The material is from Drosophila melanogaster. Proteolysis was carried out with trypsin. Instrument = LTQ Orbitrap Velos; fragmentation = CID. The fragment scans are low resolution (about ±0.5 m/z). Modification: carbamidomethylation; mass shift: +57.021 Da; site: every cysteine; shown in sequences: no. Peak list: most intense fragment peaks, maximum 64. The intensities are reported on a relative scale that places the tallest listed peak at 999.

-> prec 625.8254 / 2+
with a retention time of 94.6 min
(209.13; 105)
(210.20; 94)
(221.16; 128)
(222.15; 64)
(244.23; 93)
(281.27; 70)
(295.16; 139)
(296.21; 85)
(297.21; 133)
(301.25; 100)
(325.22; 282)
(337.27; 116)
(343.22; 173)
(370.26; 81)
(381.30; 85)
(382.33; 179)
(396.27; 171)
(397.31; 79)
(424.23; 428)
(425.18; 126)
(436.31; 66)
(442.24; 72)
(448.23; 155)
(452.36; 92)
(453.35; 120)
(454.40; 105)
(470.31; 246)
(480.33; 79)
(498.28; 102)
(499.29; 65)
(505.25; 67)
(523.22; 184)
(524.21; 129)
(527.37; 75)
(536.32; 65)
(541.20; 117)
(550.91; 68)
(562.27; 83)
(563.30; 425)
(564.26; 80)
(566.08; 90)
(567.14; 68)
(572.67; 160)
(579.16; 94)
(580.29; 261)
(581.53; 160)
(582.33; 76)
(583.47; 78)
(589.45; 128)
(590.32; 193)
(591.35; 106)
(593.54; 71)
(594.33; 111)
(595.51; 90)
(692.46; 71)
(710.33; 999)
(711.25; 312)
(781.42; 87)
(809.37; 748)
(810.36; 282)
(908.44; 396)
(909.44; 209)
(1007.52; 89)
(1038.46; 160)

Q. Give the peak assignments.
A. y3 at 301.25, y4 at 448.23, y5 at 563.30, y6 at 710.33, y7 at 809.37, y8 at 908.44, y9 at 1007.52, b3 at 343.22, b4 at 442.24, b5 at 541.20, y6-H2O at 692.46, b3-H2O at 325.22, b4-H2O at 424.23, b5-H2O at 523.22, y5 isotope at 564.26, y6 isotope at 711.25, y7 isotope at 810.36, y8 isotope at 909.44

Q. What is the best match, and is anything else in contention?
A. ENVVVFDFPGK (prob. 99%)

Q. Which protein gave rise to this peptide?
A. DNA topoisomerase 1 (Top1, P30189), residues 744 to 754 (other genes whose proteins hold it: 1).

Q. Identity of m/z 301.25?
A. The annotation at m/z 301.25 is y3, which stands for the last 3 residues (PGK), charge 1+.